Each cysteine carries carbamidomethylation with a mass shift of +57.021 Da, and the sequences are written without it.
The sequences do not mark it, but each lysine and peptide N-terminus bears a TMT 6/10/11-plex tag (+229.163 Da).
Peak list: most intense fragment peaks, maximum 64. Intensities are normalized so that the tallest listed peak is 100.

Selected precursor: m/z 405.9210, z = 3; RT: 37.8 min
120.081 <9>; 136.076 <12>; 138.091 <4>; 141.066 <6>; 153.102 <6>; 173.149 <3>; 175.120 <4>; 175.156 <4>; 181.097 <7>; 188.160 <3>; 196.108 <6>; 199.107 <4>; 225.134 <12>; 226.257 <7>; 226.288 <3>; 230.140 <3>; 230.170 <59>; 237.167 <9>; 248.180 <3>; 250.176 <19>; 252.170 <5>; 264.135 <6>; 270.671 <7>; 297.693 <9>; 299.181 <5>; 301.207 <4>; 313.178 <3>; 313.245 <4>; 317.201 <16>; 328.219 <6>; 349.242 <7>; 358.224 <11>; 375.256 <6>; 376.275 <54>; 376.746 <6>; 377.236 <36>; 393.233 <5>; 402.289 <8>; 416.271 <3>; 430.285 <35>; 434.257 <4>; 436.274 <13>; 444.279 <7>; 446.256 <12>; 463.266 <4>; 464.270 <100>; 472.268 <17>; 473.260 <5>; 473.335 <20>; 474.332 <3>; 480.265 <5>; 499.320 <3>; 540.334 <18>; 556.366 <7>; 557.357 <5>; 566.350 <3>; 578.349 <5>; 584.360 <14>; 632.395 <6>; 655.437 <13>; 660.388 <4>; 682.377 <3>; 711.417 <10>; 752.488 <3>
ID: FSPVT(-18.01)PK
Reliability: good, 90%
Runners-up: none
Modified residues: dehydration on T5
Chemical formula: C53[13C]8H96N10[15N]2O13
Calculated monoisotopic mass: 1214.7429 Da
Mass error: -1.4 ppm
Matched intensity: 54%
Backbone bonds with an ion: 6 of 6
Ion assignments: 376.275 y1; 473.335 y2; 237.167 y2^2+; 556.366 y3; 655.437 y4; 328.219 y4^2+; 752.488 y5; 376.746 y5^2+; 377.236 b1; 464.270 b2; 660.388 b4; 446.256 b2-18; 349.242 a1; 436.274 a2; 632.395 a4; 153.102 int(T(-18.01)P-28); 181.097 int(T(-18.01)P); 120.081 immonium F; 230.170 tag ion

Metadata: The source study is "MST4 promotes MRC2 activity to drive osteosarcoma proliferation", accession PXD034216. This one is from Homo sapiens. The sample: strain: SaOS-2; material: osteosarcoma cells; tmt mix: MST4 overexpression and empty vector control, three replicates each. The digestion used trypsin. MS/MS on Orbitrap Fusion, fragmentation by HCD.